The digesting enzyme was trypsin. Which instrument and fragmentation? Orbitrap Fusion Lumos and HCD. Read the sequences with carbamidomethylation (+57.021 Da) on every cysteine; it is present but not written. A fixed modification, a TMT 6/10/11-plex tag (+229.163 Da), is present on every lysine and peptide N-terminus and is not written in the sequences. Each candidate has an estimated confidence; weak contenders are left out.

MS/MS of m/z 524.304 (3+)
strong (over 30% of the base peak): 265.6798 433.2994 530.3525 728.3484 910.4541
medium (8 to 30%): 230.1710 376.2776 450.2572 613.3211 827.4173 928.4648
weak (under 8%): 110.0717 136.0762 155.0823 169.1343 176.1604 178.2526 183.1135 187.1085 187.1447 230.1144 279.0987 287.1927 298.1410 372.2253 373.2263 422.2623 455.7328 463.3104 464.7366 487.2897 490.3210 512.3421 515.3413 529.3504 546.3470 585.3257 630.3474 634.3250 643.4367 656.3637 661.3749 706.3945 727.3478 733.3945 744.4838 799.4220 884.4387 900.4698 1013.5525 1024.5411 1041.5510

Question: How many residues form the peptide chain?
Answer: It contains 10 residues.

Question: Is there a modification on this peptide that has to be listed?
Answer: None to report.

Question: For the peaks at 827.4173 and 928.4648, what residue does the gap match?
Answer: Delta = 101.0475; match: threonine (T) (residue mass 101.0477).

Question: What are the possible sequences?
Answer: GYYDVTLPGK
Assignment confidence: 99%
Next best: none

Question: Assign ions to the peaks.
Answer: 136.0762: imm(Y), 155.0823: int. PG, 230.1710: whole tag, 265.6798: y3^2, 279.0987: int. YD, 287.1927: b1, 376.2776: y1, 422.2623: a2, 433.2994: y2, 450.2572: b2, 512.3421: y3-18, 530.3525: y3, 585.3257: a3, 613.3211: b3, 643.4367: y4, 728.3484: b4, 744.4838: y5, 799.4220: a5, 827.4173: b5, 900.4698: a6, 910.4541: b6-18, 928.4648: b6, 1013.5525: a7, 1041.5510: b7

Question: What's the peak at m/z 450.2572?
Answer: m/z 450.2572 is due to b2, that is, the first 2 residues (GY), charge 1+.